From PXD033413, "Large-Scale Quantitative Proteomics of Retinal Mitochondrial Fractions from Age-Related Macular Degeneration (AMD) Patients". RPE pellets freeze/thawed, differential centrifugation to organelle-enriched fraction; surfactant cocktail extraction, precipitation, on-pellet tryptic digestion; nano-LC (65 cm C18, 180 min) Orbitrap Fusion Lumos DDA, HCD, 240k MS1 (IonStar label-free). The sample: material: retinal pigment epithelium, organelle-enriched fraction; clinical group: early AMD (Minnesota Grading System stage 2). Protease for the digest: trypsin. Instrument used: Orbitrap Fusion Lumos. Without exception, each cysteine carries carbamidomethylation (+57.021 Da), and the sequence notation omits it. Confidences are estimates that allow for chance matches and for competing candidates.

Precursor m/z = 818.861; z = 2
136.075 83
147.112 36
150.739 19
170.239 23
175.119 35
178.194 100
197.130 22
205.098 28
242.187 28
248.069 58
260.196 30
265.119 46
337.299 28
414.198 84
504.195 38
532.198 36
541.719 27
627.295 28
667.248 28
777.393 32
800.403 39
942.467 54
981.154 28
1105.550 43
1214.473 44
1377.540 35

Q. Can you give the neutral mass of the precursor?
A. The value is 1635.707 Da, the product of (m/z − 1.00728) and 2.

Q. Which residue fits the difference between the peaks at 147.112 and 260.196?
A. The peaks are 113.084 apart, matching leucine or isoleucine (L/I) with residue mass 113.084.

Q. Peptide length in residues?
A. A total of 13 residues.

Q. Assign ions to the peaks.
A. 147.112 (y1 +K); 260.196 (y2 +L); 942.467 (y8); 1105.550 (y9 +Y); 248.069 (b2 +SC); 532.198 (b4 +FH); 1214.473 (b10); 1377.540 (b11 +Y); 242.187 (y2-H2O); 541.719 (b9-H2O(2+)); 205.098 (int GF); 136.075 (Imm-Y)

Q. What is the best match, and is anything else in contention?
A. SCFHYGFNSNYLK
Confidence in the match: 99%

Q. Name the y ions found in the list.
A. y1, y2, y8 and y9.

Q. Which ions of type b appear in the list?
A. b2, b4, b10 and b11.

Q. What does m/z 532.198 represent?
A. m/z 532.198 corresponds to b4, i.e. the first 4 residues (SCFH), charge 1+.